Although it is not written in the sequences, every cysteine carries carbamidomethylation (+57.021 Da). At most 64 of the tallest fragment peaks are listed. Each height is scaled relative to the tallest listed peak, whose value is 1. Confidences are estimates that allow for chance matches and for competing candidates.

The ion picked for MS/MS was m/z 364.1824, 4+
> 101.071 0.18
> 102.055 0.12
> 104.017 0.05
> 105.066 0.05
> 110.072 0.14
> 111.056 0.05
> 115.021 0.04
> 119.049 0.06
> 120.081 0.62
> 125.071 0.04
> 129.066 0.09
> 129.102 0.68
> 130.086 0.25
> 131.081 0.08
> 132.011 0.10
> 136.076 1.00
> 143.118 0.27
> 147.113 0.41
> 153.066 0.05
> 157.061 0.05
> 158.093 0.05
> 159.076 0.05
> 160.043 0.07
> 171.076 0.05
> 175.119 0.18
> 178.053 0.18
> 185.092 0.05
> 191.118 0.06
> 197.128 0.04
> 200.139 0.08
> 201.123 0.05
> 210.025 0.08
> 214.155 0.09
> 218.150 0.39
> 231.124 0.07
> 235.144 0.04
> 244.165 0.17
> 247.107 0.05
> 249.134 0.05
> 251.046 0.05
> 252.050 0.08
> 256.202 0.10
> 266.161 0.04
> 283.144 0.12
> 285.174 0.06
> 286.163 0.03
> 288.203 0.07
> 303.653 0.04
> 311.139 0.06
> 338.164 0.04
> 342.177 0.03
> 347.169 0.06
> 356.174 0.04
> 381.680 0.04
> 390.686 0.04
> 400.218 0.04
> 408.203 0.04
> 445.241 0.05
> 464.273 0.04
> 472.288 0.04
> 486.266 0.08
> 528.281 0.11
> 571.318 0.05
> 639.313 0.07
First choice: KHGAETSSQYFAK
How sure: probable, 90%
Modifications: none | Formula: C64H96N18O21 | Theoretical neutral mass: 1452.6997 Da | Share of listed intensity explained: 62% | Stretches of unproven order: K1-H2, G3-S7, S8-Q9, Y10-F11
Marked peaks:
| m/z | ion |
|---|---|
| 101.07 | immonium Q |
| 102.06 | immonium E |
| 110.07 | immonium H |
| 120.08 | immonium F |
| 125.07 | b2-NH3++ |
| 129.07 | internal GA |
| 129.10 | y1-H2O+ |
| 130.09 | y1-NH3+ |
| 136.08 | immonium Y |
| 147.11 | y1+ |
| 200.14 | y2-H2O+ |
| 201.12 | y2-NH3+ |
| 218.15 | y2+ |
| 249.13 | b2-NH3+ |
| 266.16 | b2+ |
| 283.14 | internal YF-CO |
| 303.65 | b6-H2O++ |
| 311.14 | internal YF |
| 347.17 | b7-H2O++ |
| 356.17 | b7++ |
| 390.69 | b8-H2O++ |
| 528.28 | y4+ |
| 639.31 | y5-NH3+ |

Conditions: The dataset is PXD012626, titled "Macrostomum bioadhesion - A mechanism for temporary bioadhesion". This sample is of Macrostomum lignano origin. Experimental condition: strain: DV1; material: adhesive footprints. Proteins were digested with trypsin. The spectra come from Q Exactive, and fragmentation was by HCD.